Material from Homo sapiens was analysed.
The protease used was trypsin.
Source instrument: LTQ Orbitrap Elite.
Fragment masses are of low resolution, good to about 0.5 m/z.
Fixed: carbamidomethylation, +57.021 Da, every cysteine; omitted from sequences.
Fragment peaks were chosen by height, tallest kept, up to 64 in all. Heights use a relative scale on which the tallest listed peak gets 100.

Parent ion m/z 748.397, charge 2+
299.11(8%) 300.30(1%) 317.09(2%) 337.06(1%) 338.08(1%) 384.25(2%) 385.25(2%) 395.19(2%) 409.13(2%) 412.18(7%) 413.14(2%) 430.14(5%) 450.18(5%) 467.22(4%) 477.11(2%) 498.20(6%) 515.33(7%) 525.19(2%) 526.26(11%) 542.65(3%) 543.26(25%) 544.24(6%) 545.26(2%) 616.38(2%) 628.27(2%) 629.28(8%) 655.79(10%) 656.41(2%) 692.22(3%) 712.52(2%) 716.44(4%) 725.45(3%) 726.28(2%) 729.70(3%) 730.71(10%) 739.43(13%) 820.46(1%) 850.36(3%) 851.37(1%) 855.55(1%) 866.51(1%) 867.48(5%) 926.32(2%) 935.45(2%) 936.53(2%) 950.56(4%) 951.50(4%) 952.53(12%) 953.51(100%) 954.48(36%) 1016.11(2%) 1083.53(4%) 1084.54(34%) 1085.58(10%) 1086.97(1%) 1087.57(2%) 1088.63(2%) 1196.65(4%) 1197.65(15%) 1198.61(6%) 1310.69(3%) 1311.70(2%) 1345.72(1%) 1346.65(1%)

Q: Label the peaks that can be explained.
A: 629.28: y6 | 953.51: y9 | 1084.54: y10 | 1197.65: y11 | 1310.69: y12 | 655.79: y12^2 | 299.11: b3 | 412.18: b4 | 543.26: b5 | 867.48: b8 | 1087.57: b10 | 725.45: y7-NH3 | 395.19: b4-NH3 | 525.19: b5-H2O | 526.26: b5-NH3 | 850.36: b8-NH3 | 515.33: a5 | 739.43: precursor-H2O^2 | 413.14: b4+i | 544.24: b5+i | 851.37: b8-NH3+i | 954.48: y9+i | 1085.58: y10+i | 1088.63: b10+i | 1198.61: y11+i | 1311.70: y12+i

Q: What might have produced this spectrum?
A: {"GQILMPNIGYGSNK[Label:2H(4)]": "high"}

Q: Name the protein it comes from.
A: Large ribosomal subunit protein eL32 (RPL32, P62910), residues 51 to 64.

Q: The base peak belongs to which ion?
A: You are looking at y9 at m/z 953.51, which corresponds to the last 9 residues (PNIGYGSNK), charge 1+.